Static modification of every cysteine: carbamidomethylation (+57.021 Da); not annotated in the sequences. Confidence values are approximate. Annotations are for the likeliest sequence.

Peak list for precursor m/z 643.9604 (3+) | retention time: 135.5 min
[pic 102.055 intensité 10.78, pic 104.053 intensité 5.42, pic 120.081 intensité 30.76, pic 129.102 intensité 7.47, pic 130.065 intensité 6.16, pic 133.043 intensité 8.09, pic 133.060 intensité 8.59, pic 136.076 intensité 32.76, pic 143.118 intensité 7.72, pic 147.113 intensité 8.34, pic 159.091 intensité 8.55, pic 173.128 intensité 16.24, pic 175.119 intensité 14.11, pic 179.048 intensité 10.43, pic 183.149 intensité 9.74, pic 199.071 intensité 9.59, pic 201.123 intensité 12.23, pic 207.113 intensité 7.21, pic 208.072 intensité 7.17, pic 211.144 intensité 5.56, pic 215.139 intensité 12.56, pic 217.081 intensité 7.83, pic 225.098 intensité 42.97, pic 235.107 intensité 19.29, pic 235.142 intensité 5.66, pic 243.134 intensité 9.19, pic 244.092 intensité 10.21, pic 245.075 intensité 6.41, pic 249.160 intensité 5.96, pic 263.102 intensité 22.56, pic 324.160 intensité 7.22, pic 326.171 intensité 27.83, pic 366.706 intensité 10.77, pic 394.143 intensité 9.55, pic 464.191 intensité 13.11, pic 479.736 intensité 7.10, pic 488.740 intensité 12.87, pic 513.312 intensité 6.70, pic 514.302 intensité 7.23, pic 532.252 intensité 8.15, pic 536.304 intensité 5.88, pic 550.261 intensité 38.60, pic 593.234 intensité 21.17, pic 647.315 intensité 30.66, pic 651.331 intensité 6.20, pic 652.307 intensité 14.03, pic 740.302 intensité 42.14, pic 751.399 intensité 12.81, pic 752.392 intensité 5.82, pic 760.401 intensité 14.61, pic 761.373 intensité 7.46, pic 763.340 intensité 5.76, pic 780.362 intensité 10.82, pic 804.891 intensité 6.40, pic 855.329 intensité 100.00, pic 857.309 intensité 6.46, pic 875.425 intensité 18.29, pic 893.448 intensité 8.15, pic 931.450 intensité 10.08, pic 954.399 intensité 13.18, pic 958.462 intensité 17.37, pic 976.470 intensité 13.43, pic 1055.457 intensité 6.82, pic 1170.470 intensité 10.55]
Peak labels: 855.329 y6+; 225.098 b2+; 740.302 y5+; 550.261 b5+; 120.081 Imm-F; 647.315 b6+; 326.171 PLD internal; 263.102 DF internal; 593.234 y4+; 235.107 DF-CO internal; 875.425 b8+; 958.462 b9-H2O+; 173.128 TV-CO internal; 760.401 b7+; 976.470 b9+; 954.399 y7+; 464.191 y3+; 488.740 b9++; 201.123 TV internal; 102.055 Imm-E; 1170.470 y9+; 179.048 y1+; 183.149 PL-CO internal; 199.071 DT-H2O internal; 532.252 b5-H2O+; 133.043 Imm-C(cam); 217.081 DT internal; 324.160 b6++; 479.736 b9-H2O++; 651.331 PLDPID internal; 536.304 PLDPI internal; 211.144 PL internal
Matches: {"SHPLDPIDTVDFEREC": "99%"}
Elemental formula: C82H124N22O30S
Theoretical neutral mass: 1928.8574 Da
Protein match: Glutamine--tRNA ligase (QARS1, P47897)
Position in protein: 96-111
Precursor neutral mass: 1928.859 Da
Order not shown by the fragments: S1-H2, P3-D5, R14-E15

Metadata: Species sampled: Homo sapiens. Sample conditions: material: colorectal tissue, microdissected cells (FFPE); clinical group: adenoma. These are HCD spectra.